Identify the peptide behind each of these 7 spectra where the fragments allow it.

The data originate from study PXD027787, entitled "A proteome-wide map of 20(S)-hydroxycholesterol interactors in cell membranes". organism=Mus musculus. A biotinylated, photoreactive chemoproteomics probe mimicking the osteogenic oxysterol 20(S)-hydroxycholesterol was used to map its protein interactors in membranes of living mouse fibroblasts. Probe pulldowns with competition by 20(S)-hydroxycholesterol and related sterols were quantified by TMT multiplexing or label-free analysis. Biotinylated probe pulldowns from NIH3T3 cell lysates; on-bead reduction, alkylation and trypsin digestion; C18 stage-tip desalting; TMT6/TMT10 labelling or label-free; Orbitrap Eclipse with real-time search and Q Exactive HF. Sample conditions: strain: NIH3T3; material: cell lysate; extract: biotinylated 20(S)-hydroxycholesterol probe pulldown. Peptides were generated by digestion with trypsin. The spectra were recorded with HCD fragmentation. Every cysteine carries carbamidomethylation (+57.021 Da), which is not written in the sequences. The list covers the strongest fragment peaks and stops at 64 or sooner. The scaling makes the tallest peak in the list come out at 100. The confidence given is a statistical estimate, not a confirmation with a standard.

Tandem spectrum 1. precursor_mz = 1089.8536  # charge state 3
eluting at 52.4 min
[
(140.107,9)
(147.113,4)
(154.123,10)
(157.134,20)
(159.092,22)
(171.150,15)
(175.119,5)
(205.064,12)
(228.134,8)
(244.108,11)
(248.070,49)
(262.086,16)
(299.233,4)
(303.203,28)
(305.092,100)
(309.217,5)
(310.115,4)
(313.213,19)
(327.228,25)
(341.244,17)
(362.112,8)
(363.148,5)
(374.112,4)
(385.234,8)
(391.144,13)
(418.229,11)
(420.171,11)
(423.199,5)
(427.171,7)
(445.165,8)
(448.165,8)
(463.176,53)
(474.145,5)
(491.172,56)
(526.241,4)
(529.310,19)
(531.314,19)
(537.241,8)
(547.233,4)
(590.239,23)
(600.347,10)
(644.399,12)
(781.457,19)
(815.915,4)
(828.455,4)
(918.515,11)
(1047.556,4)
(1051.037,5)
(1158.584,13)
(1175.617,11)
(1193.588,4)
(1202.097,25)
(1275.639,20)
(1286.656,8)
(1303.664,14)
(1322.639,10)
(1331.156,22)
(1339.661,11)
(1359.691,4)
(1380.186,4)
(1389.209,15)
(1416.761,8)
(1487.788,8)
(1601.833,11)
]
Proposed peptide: [+43.0058]-GM[+15.9949]GWVQFSSQEELQNALQQEHHIIDGVK (90%)
Modified residues: carbamylation on the N-terminus and oxidation on M2
Theoretical neutral mass: 3266.5415 Da
Intensity explained: 70%
From protein: SRA stem-loop-interacting RNA-binding protein, mitochondrial (Slirp, Q9D8T7)
Measured neutral mass: 3266.539 Da
Fragment annotation: y1 = 147.113 | imm W = 159.092 | M[+15.9949]G internal = 205.064 | VQ internal = 228.134 | GW internal = 244.108 | b2 = 248.070 | y3 = 303.203 | b3 = 305.092 | M[+15.9949]GW internal = 391.144 | y4 = 418.229 | b4-CH4SO = 427.171 | a4 = 463.176 | b4 = 491.172 | b5-CH4SO = 526.241 | y5 = 531.314 | b5 = 590.239 | y6 = 644.399 | y7 = 781.457 | y8 = 918.515 | y9 = 1047.556 | y18++ = 1051.037 | y20++ = 1158.584 | y10 = 1175.617 | y21-NH3++ = 1193.588 | y21++ = 1202.097 | y22++ = 1275.639 | y11-NH3 = 1286.656 | y11 = 1303.664 | y23-NH3++ = 1331.156 | y23++ = 1339.661 | y24-H2O++ = 1380.186 | y24++ = 1389.209 | y12 = 1416.761 | y13 = 1487.788 | y14 = 1601.833

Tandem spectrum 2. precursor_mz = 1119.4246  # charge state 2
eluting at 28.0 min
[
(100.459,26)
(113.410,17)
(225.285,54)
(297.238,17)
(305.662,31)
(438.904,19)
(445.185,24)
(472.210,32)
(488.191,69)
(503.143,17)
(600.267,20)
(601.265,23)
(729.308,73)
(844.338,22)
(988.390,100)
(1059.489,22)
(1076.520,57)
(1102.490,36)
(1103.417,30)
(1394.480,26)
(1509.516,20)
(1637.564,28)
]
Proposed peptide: [+43.0058]-LCNGIQDCMDGSDEGAHCR (90%)
Modified residues: carbamylation on the N-terminus
Theoretical neutral mass: 2236.8354 Da
Intensity explained: 61%
From protein: Prolow-density lipoprotein receptor-related protein 1 (Lrp1, Q91ZX7)
Measured neutral mass: 2236.835 Da
Fragment annotation: CNGI internal = 445.185 | y3 = 472.210 | b4 = 488.191 | y5 = 600.267 | b5 = 601.265 | y6 = 729.308 | y7 = 844.338 | y9 = 988.390 | y10 = 1103.417 | y12 = 1394.480 | b13 = 1509.516 | y14 = 1637.564

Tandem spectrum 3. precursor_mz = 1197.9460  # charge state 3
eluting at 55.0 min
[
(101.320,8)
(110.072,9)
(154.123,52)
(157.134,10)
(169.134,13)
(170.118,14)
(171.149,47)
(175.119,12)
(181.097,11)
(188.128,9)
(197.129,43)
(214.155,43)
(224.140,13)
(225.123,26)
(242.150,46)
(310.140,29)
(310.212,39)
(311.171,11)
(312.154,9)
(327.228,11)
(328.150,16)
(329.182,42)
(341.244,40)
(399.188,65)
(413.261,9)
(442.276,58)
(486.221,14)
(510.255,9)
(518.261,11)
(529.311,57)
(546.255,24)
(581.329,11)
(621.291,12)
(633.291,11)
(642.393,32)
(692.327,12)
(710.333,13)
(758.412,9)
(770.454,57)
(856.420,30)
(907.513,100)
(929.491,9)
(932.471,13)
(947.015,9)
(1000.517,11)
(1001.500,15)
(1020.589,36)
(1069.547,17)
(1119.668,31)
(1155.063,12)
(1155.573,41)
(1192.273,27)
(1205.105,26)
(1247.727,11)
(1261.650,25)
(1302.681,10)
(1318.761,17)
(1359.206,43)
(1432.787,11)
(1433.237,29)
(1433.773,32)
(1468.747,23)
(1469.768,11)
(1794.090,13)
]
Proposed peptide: QLSPTEAFPVLVGDMDNSGSLN[+0.9840]AQVIHQLSPGLR (80%); QLSPTEAFPVLVGDMDN[+0.9840]SGSLNAQVIHQLSPGLR (15%)
Localization is not certain.
From protein: Mitochondrial import receptor subunit TOM40 homolog (Tomm40, Q9QYA2)
Measured neutral mass: 3590.816 Da
Fragment annotation (top candidate): imm H = 110.072 | PV-CO internal = 169.134 | y1 = 175.119 | PV internal = 197.129 | a2 = 214.155 | b2-H2O = 224.140 | b2-NH3 = 225.123 | b2 = 242.150 | PTE-H2O internal = 310.140 | PVL internal = 310.212 | b3-H2O = 311.171 | b3-NH3 = 312.154 | PTE internal = 328.150 | b3 = 329.182 | PTEA internal = 399.188 | y4 = 442.276 | b5-NH3 = 510.255 | y5 = 529.311 | PTEAF internal = 546.255 | PVLVGD internal = 581.329 | y6 = 642.393 | b7-NH3 = 710.333 | y7 = 770.454 | b8-H2O = 856.420 | y8 = 907.513 | y9 = 1020.589 | y20++ = 1069.547 | y10 = 1119.668 | y22++ = 1155.573 | parent-NH3+++ = 1192.273 | y23++ = 1205.105 | y11 = 1247.727 | y24++ = 1261.650 | y12 = 1318.761 | y27++ = 1433.237 | y13 = 1433.773 | y28++ = 1468.747

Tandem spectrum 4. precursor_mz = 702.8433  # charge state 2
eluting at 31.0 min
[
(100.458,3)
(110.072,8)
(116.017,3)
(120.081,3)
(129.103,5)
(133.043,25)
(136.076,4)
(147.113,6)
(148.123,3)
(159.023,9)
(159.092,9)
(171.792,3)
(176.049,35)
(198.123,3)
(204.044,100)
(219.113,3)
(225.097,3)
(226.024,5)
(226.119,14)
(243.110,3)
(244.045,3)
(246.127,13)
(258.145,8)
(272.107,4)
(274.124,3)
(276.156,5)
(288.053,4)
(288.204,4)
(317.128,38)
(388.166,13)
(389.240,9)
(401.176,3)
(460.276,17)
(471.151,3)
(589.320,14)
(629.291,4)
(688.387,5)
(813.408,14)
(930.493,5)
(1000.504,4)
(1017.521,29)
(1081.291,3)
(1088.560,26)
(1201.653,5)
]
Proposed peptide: [+43.0058]-CIASNQVEALEK (90%)
Modified residues: carbamylation on the N-terminus
Theoretical neutral mass: 1403.6715 Da
Intensity explained: 74%
From protein: Leucine-rich PPR motif-containing protein, mitochondrial (Lrpprc, Q6PB66)
Measured neutral mass: 1403.672 Da
Fragment annotation: y1-H2O = 129.103 | imm C(cam) = 133.043 | y1 = 147.113 | a1 = 176.049 | b1 = 204.044 | NQ internal = 243.110 | y2-H2O = 258.145 | y2 = 276.156 | b2 = 317.128 | b3 = 388.166 | y3 = 389.240 | ASNQ internal = 401.176 | y4 = 460.276 | y5 = 589.320 | y6 = 688.387 | y8 = 930.493 | y9-NH3 = 1000.504 | y9 = 1017.521 | y10 = 1088.560 | y11 = 1201.653

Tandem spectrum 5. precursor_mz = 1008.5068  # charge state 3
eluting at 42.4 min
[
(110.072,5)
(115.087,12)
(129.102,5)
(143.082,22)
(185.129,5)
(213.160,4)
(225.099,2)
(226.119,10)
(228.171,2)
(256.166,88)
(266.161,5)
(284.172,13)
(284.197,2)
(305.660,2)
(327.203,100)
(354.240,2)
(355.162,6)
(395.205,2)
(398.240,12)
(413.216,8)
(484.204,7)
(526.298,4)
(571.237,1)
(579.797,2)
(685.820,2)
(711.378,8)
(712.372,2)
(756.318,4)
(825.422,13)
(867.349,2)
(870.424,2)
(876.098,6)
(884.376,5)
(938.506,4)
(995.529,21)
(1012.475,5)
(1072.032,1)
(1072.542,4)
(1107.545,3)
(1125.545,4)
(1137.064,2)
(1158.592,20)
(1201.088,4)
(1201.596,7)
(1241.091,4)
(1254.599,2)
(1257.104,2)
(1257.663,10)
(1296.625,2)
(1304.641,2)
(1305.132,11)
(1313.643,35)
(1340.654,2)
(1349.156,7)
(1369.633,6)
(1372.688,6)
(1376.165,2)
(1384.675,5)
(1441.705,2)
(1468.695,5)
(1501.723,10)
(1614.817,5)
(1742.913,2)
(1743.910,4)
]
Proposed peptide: [+43.0058]-VLAAPQEESNAQKIEDVYGLNGQIEHK (90%)
Modified residues: carbamylation on the N-terminus
Theoretical neutral mass: 3022.4996 Da
Intensity explained: 87%
From protein: Lipid droplet-associated hydrolase (Ldah, Q8BVA5)
Measured neutral mass: 3022.499 Da
Fragment annotation: imm H = 110.072 | a1 = 115.087 | y1-H2O = 129.102 | b1 = 143.082 | LA internal = 185.129 | PQ internal = 226.119 | a2 = 228.171 | b2 = 256.166 | y2-H2O = 266.161 | y2 = 284.172 | b3 = 327.203 | PQE internal = 355.162 | y3-H2O = 395.205 | b4 = 398.240 | y3 = 413.216 | PQEE internal = 484.204 | y4 = 526.298 | PQEES internal = 571.237 | y10++ = 579.797 | y6 = 711.378 | y7 = 825.422 | y8 = 938.506 | y9 = 995.529 | y10 = 1158.592 | y21++ = 1201.088 | y21++ iso1 = 1201.596 | b23-NH3++ = 1241.091 | y11 = 1257.663 | y23-H2O++ = 1304.641 | y23-NH3++ = 1305.132 | y23++ = 1313.643 | y24-NH3++ = 1340.654 | y24++ = 1349.156 | y12 = 1372.688 | y25-NH3++ = 1376.165 | y25++ = 1384.675 | y13 = 1501.723 | y14 = 1614.817 | y15 = 1742.913

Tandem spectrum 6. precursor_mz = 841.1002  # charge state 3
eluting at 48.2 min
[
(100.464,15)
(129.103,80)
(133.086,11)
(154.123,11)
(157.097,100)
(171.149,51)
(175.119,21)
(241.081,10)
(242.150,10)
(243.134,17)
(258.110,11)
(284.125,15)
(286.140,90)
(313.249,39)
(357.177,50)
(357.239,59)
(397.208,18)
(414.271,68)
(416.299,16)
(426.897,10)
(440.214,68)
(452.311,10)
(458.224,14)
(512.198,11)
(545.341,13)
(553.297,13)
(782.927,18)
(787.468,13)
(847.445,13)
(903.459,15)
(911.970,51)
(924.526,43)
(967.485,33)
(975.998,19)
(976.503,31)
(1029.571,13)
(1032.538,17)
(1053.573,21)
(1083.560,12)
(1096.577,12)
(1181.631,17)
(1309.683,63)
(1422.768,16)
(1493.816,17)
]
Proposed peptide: [+43.0058]-LEATLQEEAAIQQEHLEELKR (90%)
Modified residues: carbamylation on the N-terminus
Theoretical neutral mass: 2520.2820 Da
Intensity explained: 71%
From protein: Mitochondrial proton/calcium exchanger protein (Letm1, Q9Z2I0)
Measured neutral mass: 2520.279 Da
Fragment annotation: a1 = 129.103 | b1 = 157.097 | y1 = 175.119 | LQ internal = 242.150 | LE internal = 243.134 | QE internal = 258.110 | b2 = 286.140 | b3 = 357.177 | y3 = 416.299 | b4-H2O = 440.214 | b4 = 458.224 | y4 = 545.341 | b5-H2O = 553.297 | y13++ = 782.927 | y6 = 787.468 | y14++ = 847.445 | y15-NH3++ = 903.459 | y15++ = 911.970 | y7 = 924.526 | y16-NH3++ = 967.485 | y16++ = 975.998 | y16++ iso1 = 976.503 | y17++ = 1032.538 | y8 = 1053.573 | y9 = 1181.631 | y10 = 1309.683 | y11 = 1422.768 | y12 = 1493.816

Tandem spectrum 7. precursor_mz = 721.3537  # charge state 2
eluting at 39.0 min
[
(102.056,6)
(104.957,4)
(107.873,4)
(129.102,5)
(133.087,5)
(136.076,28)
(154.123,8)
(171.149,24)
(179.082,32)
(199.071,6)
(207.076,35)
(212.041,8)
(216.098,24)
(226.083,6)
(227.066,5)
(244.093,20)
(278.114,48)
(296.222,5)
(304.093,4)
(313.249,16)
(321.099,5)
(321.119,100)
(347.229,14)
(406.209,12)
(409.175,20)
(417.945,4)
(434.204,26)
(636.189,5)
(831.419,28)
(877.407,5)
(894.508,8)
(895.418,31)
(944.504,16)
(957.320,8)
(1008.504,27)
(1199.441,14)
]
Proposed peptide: [+43.0058]-YNILGTNTIM[+15.9949]DK (40%)
Measured neutral mass: 1440.693 Da
Fragment annotation: y1-H2O = 129.102 | imm Y = 136.076 | a1 = 179.082 | b1 = 207.076 | TN internal = 216.098 | b2-NH3 = 304.093 | b2 = 321.119 | a3 = 406.209 | y3 = 409.175 | b3 = 434.204 | y8-CH4SO = 831.419 | y8-H2O = 877.407 | y8 = 895.418 | y9-CH4SO = 944.504 | y9 = 1008.504